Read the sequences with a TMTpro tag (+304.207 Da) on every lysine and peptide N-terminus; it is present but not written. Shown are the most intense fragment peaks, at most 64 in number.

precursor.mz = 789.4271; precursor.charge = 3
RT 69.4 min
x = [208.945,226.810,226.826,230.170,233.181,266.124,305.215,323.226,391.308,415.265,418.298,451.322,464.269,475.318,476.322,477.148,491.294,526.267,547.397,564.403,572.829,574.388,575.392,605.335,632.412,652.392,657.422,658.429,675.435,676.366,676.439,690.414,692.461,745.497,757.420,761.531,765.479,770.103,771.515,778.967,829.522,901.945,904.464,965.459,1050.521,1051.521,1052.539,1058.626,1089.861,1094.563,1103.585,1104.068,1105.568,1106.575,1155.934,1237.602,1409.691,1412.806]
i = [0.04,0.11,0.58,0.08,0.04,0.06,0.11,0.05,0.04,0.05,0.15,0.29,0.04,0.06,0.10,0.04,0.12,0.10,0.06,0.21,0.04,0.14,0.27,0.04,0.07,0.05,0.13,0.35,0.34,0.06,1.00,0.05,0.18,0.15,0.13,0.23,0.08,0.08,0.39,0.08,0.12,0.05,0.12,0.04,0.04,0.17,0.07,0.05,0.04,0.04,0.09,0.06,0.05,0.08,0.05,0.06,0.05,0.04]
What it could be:
#1 WNQGNFWATQHQIK (0.99)
Formula: C97[13C]14H162N26[15N]4O27 | Matched intensity: 27% | Backbone bonds with an ion: 11 of 13 | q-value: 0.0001 | From protein: methylated-DNA--[protein]-cysteine S-methyltransferase (ogt, Q6MQS1) | Protein positions: 64-77 | Taxon: Bdellovibrio bacteriovorus | Observed mass: 2365.259 Da | Stretches of unproven order: Q3-N5
Assigned peaks:
cleaved tag 305.215
y4^2+ 415.265
y1 451.322
b1 491.294
y2 564.403
b2 605.335
y3-NH3 675.435
y3 692.461
y4 829.522
b12^2+ 901.945
b5 904.464
b6 1051.521
y6 1058.626
b7 1237.602
b9 1409.691

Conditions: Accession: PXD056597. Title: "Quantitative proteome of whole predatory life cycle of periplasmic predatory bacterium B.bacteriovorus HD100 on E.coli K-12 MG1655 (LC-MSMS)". Biological source: Bdellovibrio bacteriovorus HD100. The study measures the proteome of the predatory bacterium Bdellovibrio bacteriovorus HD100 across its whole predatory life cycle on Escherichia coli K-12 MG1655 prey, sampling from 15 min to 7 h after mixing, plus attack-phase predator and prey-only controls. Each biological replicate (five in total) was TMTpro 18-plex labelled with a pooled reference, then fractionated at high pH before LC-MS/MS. The sample: strain: HD100 and K-12 MG1655; material: cell pellet; genotype: wild type; medium: Ca/HEPES buffer. Digestion was done with trypsin. Acquisition instrument: Orbitrap Fusion Lumos.